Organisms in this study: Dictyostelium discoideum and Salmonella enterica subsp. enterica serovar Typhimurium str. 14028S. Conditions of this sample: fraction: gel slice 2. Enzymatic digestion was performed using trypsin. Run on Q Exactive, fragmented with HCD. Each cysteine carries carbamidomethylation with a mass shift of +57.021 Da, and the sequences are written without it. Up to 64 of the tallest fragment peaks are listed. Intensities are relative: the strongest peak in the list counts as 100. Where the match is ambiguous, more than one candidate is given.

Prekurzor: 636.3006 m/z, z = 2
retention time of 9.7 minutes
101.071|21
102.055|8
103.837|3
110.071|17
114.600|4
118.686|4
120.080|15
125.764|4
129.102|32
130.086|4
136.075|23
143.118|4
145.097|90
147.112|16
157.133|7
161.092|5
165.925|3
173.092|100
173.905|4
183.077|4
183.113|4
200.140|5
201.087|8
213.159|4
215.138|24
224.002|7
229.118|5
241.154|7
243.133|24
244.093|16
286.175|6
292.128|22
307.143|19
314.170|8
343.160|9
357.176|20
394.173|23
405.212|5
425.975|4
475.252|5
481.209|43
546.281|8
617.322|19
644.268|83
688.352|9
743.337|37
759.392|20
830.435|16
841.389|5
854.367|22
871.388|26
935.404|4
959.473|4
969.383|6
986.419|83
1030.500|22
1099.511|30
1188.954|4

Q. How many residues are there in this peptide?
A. It contains 11 residues.

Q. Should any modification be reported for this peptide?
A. Nope.

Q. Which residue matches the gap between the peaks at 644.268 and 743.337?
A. It works out to 99.069, which fits valine (V) (residue mass 99.068).

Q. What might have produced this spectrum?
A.
1. TAIDQVYSSCK [99%]

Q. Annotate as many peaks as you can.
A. imm(Q) 101.071 | y1-H2O+ 129.102 | y1-NH3+ 130.086 | imm(Y) 136.075 | a2+ 145.097 | y1+ 147.112 | b2+ 173.092 | ID internal 229.118 | DQ internal 244.093 | b3+ 286.175 | y2+ 307.143 | DQV internal 343.160 | IDQ internal 357.176 | y3+ 394.173 | y4+ 481.209 | y5+ 644.268 | y6+ 743.337 | y7-NH3+ 854.367 | y7+ 871.388 | y8+ 986.419 | y9+ 1099.511

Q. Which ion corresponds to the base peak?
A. The peak at m/z 173.092 belongs to b2+, i.e. the first 2 residues (TA), charge 1+.